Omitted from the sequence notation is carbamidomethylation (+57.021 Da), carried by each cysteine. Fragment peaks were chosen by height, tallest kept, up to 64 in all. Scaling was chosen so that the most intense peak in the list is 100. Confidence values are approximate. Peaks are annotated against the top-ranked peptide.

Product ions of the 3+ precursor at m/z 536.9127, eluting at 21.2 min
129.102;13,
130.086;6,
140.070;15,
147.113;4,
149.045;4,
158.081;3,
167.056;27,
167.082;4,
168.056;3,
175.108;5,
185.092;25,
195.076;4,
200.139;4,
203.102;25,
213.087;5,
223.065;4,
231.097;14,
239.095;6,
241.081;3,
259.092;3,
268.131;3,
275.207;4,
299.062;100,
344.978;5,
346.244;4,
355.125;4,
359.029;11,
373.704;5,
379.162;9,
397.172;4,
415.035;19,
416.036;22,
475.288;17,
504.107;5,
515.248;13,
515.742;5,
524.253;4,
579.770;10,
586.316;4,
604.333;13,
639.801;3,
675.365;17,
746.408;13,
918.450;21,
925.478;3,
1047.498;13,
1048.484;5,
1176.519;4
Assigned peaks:
mz,ion
129.102,y1-H2O
130.086,y1-NH3
147.113,y1
203.102,a2
213.087,b2-H2O
231.097,b2
275.207,y2
346.244,y3
373.704,y7(2+)
475.288,y4
515.248,y10-H2O(2+)
515.742,y10-NH3(2+)
524.253,y10(2+)
579.770,y11-H2O(2+)
586.316,y5-H2O
604.333,y5
675.365,y6
746.408,y7
918.450,y9
1047.498,y10
Best candidate: ETTTEEGDAAEEAKK - firm, 99%
Elemental formula: C64H105N17O31; Calculated mass: 1607.7162 Da; Precursor mass error: +0.0 ppm; Explained intensity: 41%; Backbone bonds with an ion: 10 of 14; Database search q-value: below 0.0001; Protein: 40S ribosomal protein S8 (LOC101250510, A0A3Q7HJ03); Location: 133-147; Protein's organism: Solanum lycopersicum; Stretches of unproven order: E1-T2, T3-E5, G7-D8

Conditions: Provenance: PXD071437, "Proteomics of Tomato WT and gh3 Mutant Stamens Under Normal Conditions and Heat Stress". The analysed material came from Solanum lycopersicum. Recorded for this sample: strain: Micro-Tom; material: stamens from 10 mm floral buds. The peptides come from proteins digested with trypsin. Instrument | Q Exactive.